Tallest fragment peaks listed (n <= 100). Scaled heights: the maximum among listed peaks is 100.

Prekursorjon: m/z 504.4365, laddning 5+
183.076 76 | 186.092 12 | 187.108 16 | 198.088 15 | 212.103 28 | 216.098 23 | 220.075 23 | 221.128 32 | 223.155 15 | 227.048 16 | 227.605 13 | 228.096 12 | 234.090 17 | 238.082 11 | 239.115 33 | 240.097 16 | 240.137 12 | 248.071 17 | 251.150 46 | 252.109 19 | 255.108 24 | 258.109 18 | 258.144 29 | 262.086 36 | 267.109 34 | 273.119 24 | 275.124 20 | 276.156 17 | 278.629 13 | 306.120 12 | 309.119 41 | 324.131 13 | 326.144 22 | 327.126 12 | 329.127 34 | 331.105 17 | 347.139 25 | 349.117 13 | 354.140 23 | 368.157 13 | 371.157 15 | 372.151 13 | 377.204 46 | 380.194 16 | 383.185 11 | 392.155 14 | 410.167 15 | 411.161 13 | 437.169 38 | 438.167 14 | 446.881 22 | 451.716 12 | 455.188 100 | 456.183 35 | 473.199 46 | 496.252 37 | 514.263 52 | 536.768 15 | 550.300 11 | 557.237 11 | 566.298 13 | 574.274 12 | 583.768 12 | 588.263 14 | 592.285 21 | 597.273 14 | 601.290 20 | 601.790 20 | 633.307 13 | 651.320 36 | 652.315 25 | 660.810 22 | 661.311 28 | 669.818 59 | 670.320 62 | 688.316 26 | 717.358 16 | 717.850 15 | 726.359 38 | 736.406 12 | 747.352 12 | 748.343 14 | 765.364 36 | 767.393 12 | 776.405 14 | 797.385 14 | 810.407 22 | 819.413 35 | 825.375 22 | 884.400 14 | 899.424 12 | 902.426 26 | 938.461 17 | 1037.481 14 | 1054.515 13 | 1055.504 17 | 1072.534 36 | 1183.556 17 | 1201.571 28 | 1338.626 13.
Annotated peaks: 183.08 [b2-H2O], 187.11 [int SV], 198.09 [int NT-H2O], 216.10 [int NT], 220.08 [int C[Carbamidomethyl]S-CO], 223.16 [int LH-CO], 234.09 [int TC[Carbamidomethyl]-CO], 239.12 [int HT], 240.10 [b3-H2O], 248.07 [int C[Carbamidomethyl]S], 251.15 [int LH], 252.11 [int HN], 255.11 [int GNT-H2O], 258.11 [b3], 258.14 [y2-H2O], 262.09 [int TC[Carbamidomethyl]], 267.11 [int HE], 273.12 [int GNT], 275.12 [int HH], 276.16 [y2], 306.12 [int HEG-H2O], 324.13 [int HEG], 329.13 [int C[Carbamidomethyl]SV-H2O], 331.11 [int TC[Carbamidomethyl]S-H2O], 347.14 [int C[Carbamidomethyl]SV], 349.12 [int TC[Carbamidomethyl]S], 354.14 [b4-H2O], 368.16 [int HTE], 372.15 [b4], 377.20 [y3], 380.19 [int LHE], 383.19 [y6²⁺], 446.88 [y11³⁺], 451.72 [y7²⁺], 455.19 [b5-H2O], 473.20 [b5], 496.25 [y4-H2O], 514.26 [y4], 536.77 [y9²⁺], 592.29 [y10-H2O²⁺], 601.29 [y10²⁺], 601.79 [y10²⁺ M+1], 633.31 [y5-H2O], 651.32 [y5], 660.81 [y11-H2O²⁺], 661.31 [y11-NH3²⁺], 669.82 [y11²⁺], 670.32 [y11²⁺ M+1], 717.36 [y12-H2O²⁺], 717.85 [y12-NH3²⁺], 726.36 [y12²⁺], 747.35 [y6-H2O], 748.34 [b20³⁺], 765.36 [y6], 810.41 [y14-H2O²⁺], 819.41 [y14²⁺], 899.42 [y15²⁺], 902.43 [y7], 1054.52 [y9-H2O], 1055.50 [y9-NH3], 1072.53 [y9], 1183.56 [y10-H2O], 1201.57 [y10], 1338.63 [y11]
Candidates:
1. EAGNTFTC[Carbamidomethyl]SVLHEGLHNHHTEK - secure, 99%
Modifications: carbamidomethylation on C8
Precursor error: +0.2 ppm
Bonds covered: 15 of 21
Precursor neutral mass: 2517.146 Da
Specificity: one end was not made by the enzyme
Order taken from the database: E1-G3, F6-T7, S9-V10, G14-L15, E21-K22

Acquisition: Proteolysis was carried out with trypsin. Fragmentation: HCD; instrument: Q Exactive.